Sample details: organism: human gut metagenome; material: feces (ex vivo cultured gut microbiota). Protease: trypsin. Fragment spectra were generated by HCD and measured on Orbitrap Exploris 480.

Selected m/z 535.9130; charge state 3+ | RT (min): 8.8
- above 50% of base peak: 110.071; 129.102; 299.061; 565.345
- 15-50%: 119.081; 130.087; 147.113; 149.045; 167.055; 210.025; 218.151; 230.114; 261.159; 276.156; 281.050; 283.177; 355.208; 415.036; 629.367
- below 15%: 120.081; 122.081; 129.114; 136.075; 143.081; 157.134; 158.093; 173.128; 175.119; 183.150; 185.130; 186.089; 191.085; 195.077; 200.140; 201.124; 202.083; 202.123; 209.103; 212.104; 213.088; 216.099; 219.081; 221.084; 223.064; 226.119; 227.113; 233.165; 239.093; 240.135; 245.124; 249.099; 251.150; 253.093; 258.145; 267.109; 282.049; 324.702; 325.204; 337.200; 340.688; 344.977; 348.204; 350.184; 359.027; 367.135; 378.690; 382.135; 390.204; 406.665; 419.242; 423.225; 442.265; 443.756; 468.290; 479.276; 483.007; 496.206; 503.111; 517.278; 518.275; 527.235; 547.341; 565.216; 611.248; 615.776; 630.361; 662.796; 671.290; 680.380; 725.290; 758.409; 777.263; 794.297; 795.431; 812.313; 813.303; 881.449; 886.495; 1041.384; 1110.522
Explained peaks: y1 (147.113), y2 (218.151), y3 (355.208), y4 (468.290), y5 (565.345), y5++ (283.177), y6 (680.380), y6++ (340.688), y8 (881.449), y10 (1110.522), b2 (230.114), b4 (496.206), b5 (611.248), b6 (725.290), b7 (812.313), b7++ (406.665), b9 (1041.384), y1-H2O (129.102), y1-NH3 (130.087), y2-H2O (200.140), y2-NH3 (201.124), y3-H2O (337.200), y11-NH3++ (615.776), b2-H2O (212.104), b2-NH3 (213.088), b7-H2O (794.297), PLH internal (348.204), HDN internal (367.135), EHD internal (382.135), PLHA internal (419.242), imm(H) (110.071)
Peptide call: TQEHDNSNDPLHAK
Match confidence: near certain
Mass error: -0.5 ppm | Cleavages seen: 11 of 13 | Measured neutral mass: 1604.717 Da